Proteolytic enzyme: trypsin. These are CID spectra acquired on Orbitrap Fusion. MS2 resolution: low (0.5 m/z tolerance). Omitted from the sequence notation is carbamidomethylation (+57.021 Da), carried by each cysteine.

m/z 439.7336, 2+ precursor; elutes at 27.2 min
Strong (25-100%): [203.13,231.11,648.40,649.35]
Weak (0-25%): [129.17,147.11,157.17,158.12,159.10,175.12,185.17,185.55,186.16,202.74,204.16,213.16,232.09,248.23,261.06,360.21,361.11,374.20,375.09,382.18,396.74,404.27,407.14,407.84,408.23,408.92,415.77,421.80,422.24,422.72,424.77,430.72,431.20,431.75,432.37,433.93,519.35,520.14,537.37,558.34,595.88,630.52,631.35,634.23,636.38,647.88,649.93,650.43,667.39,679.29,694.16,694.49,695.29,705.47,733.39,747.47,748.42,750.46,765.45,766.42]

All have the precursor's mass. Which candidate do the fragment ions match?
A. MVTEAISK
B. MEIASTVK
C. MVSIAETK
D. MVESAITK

The answer is D, MVESAITK. Matches among the b and y ions: 5 for A, 5 for B, 8 for C and 10 for D.

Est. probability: 0.99
Ion assignments: 129.17 is y(1)-18, 147.11 is y(1), 203.13 is a(2), 213.16 is b(2)-18, 231.11 is b(2), 248.23 is y(2), 360.21 is b(3), 361.11 is b(3) M+1, 430.72 is precursor-18^2, 519.35 is y(5), 648.40 is y(6), 649.35 is y(6) M+1, 747.47 is y(7), 748.42 is y(7) M+1